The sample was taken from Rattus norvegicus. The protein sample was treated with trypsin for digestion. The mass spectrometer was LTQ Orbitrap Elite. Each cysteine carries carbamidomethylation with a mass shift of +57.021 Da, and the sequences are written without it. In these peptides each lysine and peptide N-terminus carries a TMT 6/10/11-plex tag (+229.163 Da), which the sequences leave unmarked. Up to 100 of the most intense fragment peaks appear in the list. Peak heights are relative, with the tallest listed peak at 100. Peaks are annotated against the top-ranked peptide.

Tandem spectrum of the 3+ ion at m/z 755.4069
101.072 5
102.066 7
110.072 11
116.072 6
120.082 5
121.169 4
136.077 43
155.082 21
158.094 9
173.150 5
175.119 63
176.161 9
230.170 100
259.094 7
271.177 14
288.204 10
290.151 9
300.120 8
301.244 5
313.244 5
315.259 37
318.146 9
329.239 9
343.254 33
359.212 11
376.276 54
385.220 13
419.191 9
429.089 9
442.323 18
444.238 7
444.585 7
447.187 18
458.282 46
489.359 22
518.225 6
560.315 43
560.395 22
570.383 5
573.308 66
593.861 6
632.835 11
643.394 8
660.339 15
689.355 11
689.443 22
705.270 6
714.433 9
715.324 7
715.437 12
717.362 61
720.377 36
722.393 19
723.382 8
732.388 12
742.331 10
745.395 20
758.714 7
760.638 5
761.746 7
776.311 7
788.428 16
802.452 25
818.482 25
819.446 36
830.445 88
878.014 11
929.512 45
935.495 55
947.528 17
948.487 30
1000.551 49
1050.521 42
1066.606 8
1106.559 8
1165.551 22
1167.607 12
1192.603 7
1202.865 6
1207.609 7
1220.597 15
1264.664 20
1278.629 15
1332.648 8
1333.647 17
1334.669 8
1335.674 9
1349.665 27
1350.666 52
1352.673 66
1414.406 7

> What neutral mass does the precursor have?
Computed: 2263.199 Da. Method: (m/z − 1.00728) × 3.

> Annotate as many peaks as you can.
{"376.276": "y1", "489.359": "y2", "560.395": "y3", "689.443": "y4", "818.482": "y5", "947.528": "y6", "1167.607": "y8", "1264.664": "y9", "632.835": "y9++", "359.212": "b1", "458.282": "b2", "660.339": "b4", "717.362": "b5", "830.445": "b6", "929.512": "b7", "1000.551": "b8", "802.452": "a6", "318.146": "internal PGY", "447.187": "internal PGYE", "705.270": "internal PGYEEE", "136.077": "immonium Y", "230.170": "tag ion"}

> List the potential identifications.
EVSDGIVAPGYEEEALK
Estimated confidence: almost certain
Next best: none

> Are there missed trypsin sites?
None.

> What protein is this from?
Bifunctional purine biosynthesis protein ATIC (Atic, O35567), residues 336 to 352.

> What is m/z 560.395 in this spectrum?
Ion y3 is the peak at m/z 560.395: the last 3 residues (ALK), charge 1+.

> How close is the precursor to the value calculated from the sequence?
Referenced to the computed m/z of 755.4069, the error is 0.0 ppm.